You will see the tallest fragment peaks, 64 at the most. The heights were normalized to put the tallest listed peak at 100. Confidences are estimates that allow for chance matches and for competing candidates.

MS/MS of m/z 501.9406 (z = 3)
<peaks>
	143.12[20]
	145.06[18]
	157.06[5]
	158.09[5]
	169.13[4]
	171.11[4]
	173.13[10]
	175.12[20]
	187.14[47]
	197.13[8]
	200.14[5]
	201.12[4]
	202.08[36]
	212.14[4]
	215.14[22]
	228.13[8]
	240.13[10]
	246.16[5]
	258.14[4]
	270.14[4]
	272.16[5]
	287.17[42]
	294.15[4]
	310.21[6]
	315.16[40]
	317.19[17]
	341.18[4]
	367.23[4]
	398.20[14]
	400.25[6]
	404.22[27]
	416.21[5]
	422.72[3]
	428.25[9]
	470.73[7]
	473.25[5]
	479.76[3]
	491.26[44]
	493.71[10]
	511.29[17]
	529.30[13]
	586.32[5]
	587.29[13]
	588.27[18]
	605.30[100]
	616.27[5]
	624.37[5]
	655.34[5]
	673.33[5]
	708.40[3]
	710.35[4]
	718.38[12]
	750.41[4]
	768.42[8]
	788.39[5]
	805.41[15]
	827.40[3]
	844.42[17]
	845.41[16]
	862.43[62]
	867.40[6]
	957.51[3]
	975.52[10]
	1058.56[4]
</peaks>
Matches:
1. SGGIITIGSINSSAAR (prob. 99%)
Modified residues: none
Formula: C62H110N20O23
Monoisotopic mass: 1502.8053 Da
Precursor mass error: -3.5 ppm
Matched intensity: 88%
Backbone bonds with an ion: 14 of 15
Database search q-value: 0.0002
Fragment assignments: 175.12 is y1, 246.16 is y2, 317.19 is y3, 404.22 is y4, 491.26 is y5, 605.30 is y6, 718.38 is y7, 805.41 is y8, 862.43 is y9, 975.52 is y10, 145.06 is b2, 202.08 is b3, 315.16 is b4, 428.25 is b5, 529.30 is b6, 158.09 is y1-NH3, 473.25 is y5-H2O, 587.29 is y6-H2O, 588.27 is y6-NH3, 294.15 is y6-H2O^2, 788.39 is y8-NH3, 844.42 is y9-H2O, 845.41 is y9-NH3, 422.72 is y9-H2O^2, 957.51 is y10-H2O, 1058.56 is y11-H2O, 586.32 is y12-H2O^2, 511.29 is b6-H2O, 624.37 is b7-H2O, 768.42 is b9-H2O, 287.17 is a4, 400.25 is a5, 143.12 is int GI-CO, 171.11 is int GI, 173.13 is int SI-CO, 187.14 is int IT-CO, 197.13 is int IT-H2O, 200.14 is int IN-CO, 201.12 is int SI, 215.14 is int IT, 228.13 is int IN, 240.13 is int IGS-H2O, 258.14 is int IGS, 272.16 is int TIG

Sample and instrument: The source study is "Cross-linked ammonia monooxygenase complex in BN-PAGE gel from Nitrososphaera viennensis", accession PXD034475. Source organism: Nitrososphaera viennensis EN76. Conditions of this sample: strain: EN76; material: membrane protein complex (ammonia monooxygenase band); treatment: DSSO cross-linking; medium: freshwater medium with ammonium chloride and pyruvate, continuous culture; extract: DDM membrane extract, BN-PAGE band 7. Digestion: trypsin. MS2 spectra: HCD, acquired on Q Exactive HF.